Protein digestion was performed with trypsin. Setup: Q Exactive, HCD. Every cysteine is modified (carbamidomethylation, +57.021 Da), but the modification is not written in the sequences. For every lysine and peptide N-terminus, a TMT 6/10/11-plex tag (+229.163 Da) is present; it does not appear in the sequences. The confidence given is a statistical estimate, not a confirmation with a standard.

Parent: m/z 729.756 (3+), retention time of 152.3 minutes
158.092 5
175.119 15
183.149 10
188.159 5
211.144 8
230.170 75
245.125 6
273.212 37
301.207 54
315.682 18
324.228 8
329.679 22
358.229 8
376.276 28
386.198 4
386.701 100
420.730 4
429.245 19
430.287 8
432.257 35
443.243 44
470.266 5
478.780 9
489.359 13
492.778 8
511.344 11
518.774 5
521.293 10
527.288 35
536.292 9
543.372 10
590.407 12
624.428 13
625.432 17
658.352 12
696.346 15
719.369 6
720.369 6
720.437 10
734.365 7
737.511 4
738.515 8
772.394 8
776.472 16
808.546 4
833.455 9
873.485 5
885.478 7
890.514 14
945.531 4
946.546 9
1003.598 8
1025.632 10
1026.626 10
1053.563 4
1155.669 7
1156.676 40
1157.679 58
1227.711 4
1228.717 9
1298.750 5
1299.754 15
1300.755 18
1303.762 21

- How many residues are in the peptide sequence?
  15 residues in total.

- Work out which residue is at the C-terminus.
  K, that is, lysine.

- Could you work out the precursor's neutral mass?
  Computed: 2186.246 Da. Method: (m/z − 1.00728) × 3.

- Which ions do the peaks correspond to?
  y1+ +K at 376.276 | y2+ +L at 489.359 | y3+ +T at 590.407 | y5+ +GE at 776.472 | y6+ +N at 890.514 | y7+ +I at 1003.598 | b1+ +Q at 358.229 | b2+ +Y at 521.293 | b3+ +H at 658.352 | b3++ at 329.679 | b4+ +N at 772.394 | b4++ at 386.701 | b5+ +L at 885.478 | b5++ at 443.243 | b6++ +V at 492.778 | b7++ +S at 536.292 | y6-NH3+ at 873.485 | b7-H2O+ at 1053.563 | b7-H2O++ at 527.288 | intact tag at 230.170

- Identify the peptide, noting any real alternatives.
  QYHNLVSIINGETLK (0.99)
Likely co-fragmented peptide: APILIATDVASR/2 at m/z 728.44, with y1+ at 175.119 | y4+ at 432.257 | b3+ at 511.344 | b4+ at 624.428 | y7+ at 719.369 | b5+ at 737.511 | b6+ at 808.546 | y9+ at 945.531 | y11+ at 1155.669